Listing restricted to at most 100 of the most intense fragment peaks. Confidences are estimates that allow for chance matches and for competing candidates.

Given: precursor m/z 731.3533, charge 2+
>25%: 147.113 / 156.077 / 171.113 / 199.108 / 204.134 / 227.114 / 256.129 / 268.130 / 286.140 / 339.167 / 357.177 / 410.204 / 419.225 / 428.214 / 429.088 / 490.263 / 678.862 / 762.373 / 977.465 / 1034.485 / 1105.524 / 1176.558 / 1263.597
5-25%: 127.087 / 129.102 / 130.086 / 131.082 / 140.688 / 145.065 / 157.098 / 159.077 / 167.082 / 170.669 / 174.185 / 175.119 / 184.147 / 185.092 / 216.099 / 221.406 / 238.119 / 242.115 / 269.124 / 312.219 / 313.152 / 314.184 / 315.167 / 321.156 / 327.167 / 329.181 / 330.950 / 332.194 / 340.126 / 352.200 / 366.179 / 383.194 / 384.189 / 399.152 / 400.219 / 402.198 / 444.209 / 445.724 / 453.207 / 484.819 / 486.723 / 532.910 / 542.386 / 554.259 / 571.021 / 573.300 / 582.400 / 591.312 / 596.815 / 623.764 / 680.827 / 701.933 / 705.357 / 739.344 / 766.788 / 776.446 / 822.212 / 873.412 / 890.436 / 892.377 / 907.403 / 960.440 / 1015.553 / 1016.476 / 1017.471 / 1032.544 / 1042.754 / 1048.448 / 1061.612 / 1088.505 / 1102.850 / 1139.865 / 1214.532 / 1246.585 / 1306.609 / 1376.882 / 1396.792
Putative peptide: TPSAAGSQGNTASQGK
Confidence: firm
Modified residues: none; Elemental formula: C57H96N20O25; Theoretical neutral mass: 1460.6855 Da; Share of listed intensity explained: 71%; Bond coverage: 15 of 15; Source protein: PALM2-AKAP2 fusion protein (PALM2AKAP2, Q9Y2D5); Taxon: Homo sapiens; Observed mass: 1460.692 Da; Stretches of unproven order: none
Fragment assignments:
ion	m/z
y1-H2O	129.102
y1-NH3	130.086
int SA-CO	131.082
y1	147.113
int PS-CO	157.098
int SA	159.077
int PS-H2O	167.082
a2	171.113
int PS	185.092
b2	199.108
y2	204.134
int SQ	216.099
int PSA-H2O	238.119
int PSA	256.129
b3-H2O	268.130
b3	286.140
y3-H2O	314.184
y3-NH3	315.167
int PSAA	327.167
a4	329.181
y3	332.194
b4-H2O	339.167
b4	357.177
int PSAAG	384.189
a5	400.219
y4-NH3	402.198
b5-H2O	410.204
y4	419.225
b5	428.214
y9(2+)	445.724
y5	490.263
b7-H2O	554.259
y6-H2O	573.300
y6	591.312
y15(2+)	680.827
y7	705.357
b9-H2O	739.344
y8	762.373
y9-NH3	873.412
y9	890.436
y10-NH3	960.440
y10	977.465
y11-H2O	1016.476
y11-H2O iso1	1017.471
y11	1034.485
y12-NH3	1088.505
y12	1105.524
y13	1176.558
y14	1263.597

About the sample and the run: Sample: Homo sapiens. Recorded for this sample: clinical group: histologically normal; time: adult; material: heart; extract: basic reversed-phase peptide fractionation; method: basic reversed-phase fractionation, LTQ Orbitrap Elite; fraction: 11. Precursor fragmentation: HCD.